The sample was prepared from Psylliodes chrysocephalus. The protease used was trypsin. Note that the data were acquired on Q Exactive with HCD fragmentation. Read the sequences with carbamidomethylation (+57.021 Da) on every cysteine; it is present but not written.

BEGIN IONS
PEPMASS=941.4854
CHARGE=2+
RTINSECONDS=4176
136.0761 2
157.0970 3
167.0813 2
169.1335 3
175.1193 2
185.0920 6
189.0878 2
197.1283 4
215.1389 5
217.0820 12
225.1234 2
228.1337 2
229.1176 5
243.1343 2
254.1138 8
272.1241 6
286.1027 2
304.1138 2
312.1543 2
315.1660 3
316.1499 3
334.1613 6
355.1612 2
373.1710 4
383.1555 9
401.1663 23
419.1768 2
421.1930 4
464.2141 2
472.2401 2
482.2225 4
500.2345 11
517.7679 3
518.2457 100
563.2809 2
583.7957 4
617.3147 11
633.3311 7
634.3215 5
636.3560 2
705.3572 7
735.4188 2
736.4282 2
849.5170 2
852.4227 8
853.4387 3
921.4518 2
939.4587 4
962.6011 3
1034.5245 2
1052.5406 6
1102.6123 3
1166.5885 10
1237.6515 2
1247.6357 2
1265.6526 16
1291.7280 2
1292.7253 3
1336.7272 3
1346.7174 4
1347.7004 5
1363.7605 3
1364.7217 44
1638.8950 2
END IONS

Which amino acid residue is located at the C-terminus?
Valine, written V.

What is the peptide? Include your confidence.
1. KGETFAAFSLNVVPSSEV (99%)

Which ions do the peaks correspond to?
y3 334.1613, y4 421.1930, y5 518.2457, y6 617.3147, b3 315.1660, b5 563.2809, b6 634.3215, b7 705.3572, b8 852.4227, b9 939.4587, b10 1052.5406, b11 1166.5885, b11^2 583.7957, b12 1265.6526, b12^2 633.3311, b13 1364.7217, y2-H2O 229.1176, y3-H2O 316.1499, y5-H2O 500.2345, b9-H2O 921.4518, b10-H2O 1034.5245, b10-H2O^2 517.7679, b12-H2O 1247.6357, b13-H2O 1346.7174, b13-NH3 1347.7004, a12 1237.6515, a13 1336.7272, internal-PS-CO 157.0970, internal-PS-H2O 167.0813, internal-VP-CO 169.1335, internal-PS 185.0920, internal-SE-CO 189.0878, internal-VP 197.1283, internal-SE 217.0820, internal-LN 228.1337, internal-PSS-H2O 254.1138, internal-PSS 272.1241, internal-SSE-H2O 286.1027, internal-SSE 304.1138, internal-PSSE 401.1663